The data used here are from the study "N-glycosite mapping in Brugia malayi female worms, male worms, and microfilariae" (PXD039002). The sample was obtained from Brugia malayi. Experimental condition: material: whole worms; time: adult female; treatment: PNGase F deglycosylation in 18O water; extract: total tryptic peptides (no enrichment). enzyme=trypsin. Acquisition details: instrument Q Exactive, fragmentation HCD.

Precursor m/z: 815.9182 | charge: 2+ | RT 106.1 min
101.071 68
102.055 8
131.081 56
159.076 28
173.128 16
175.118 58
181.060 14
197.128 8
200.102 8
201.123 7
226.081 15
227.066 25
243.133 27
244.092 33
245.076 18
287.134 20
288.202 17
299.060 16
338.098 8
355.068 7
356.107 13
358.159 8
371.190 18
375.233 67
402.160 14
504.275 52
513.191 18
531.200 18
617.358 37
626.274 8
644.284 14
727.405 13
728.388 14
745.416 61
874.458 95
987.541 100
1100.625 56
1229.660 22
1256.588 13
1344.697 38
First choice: SAQDELLEQIESLR (prob. 0.99)
PTMs: none; Formula: C68H115N19O27; Monoisotopic mass: 1629.8210 Da; Explained intensity: 93%; Backbone bonds with an ion: 12 of 13; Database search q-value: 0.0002
Peak assignments: 101.071 is Imm-Q, 102.055 is Imm-E, 131.081 is a2, 159.076 is b2, 173.128 is SL-CO internal, 175.118 is y1, 200.102 is AQ internal, 201.123 is SL internal, 227.066 is DE-H2O internal, 243.133 is EL internal, 244.092 is QD internal, 245.076 is DE internal, 287.134 is b3, 288.202 is y2, 358.159 is DEL internal, 371.190 is LEQ internal, 375.233 is y3, 402.160 is b4, 504.275 is y4, 513.191 is b5-H2O, 531.200 is b5, 617.358 is y5, 626.274 is b6-H2O, 644.284 is b6, 727.405 is y6-H2O, 728.388 is y6-NH3, 745.416 is y6, 874.458 is y7, 987.541 is y8, 1100.625 is y9, 1229.660 is y10, 1256.588 is b11, 1344.697 is y11